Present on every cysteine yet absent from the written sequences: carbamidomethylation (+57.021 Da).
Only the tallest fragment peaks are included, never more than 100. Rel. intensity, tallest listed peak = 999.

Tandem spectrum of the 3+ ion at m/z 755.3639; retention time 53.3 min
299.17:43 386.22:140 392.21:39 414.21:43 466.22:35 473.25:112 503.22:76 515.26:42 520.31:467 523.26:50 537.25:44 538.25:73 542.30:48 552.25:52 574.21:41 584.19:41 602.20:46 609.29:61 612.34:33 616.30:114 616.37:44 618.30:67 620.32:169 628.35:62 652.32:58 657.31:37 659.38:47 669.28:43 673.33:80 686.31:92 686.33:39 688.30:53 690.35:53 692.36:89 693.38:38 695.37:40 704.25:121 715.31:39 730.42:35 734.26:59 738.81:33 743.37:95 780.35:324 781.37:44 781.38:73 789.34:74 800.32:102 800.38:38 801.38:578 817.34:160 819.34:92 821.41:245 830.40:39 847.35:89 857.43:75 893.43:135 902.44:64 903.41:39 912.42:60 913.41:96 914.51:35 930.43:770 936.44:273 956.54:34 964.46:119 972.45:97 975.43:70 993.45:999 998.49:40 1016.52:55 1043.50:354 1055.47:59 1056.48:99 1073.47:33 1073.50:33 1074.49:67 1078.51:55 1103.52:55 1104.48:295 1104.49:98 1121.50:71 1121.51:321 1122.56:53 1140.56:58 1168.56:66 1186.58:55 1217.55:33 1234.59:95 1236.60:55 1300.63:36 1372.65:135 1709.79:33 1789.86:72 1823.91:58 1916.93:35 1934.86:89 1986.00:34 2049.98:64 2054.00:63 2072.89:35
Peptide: HLYTLDGGDTINALCFSPNR (99%)
Elemental formula: C98H150N28O32S | Cleavages seen: 15 of 19 | Neutral mass: 2263.070 Da | Residues whose order the peaks leave open: H1-Y3, P18-R20
Annotated peaks:
386.22 → y3
414.21 → b3
473.25 → y4
515.26 → b4
537.25 → b10²⁺
620.32 → y5
628.35 → b5
686.33 → b13²⁺
743.37 → b6
780.35 → y6
800.38 → b7
857.43 → b8
893.43 → y7
964.46 → y8
972.45 → b9
1055.47 → b10-H2O
1073.50 → b10
1078.51 → y9
1168.56 → b11-H2O
1186.58 → b11
1300.63 → b12

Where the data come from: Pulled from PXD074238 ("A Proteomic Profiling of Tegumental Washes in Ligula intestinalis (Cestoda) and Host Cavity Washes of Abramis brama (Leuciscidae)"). The study characterises the host–parasite interface between Ligula intestinalis plerocercoids and their fish host, the common bream. Proteomes of tegumental washes from the parasite surface and of body cavity washes from infected and uninfected bream were compared, with each sample run in duplicate. Sample conditions: extract: PBS wash with protease inhibitors. Protease: trypsin. The experiment used timsTOF Pro as its mass spectrometer.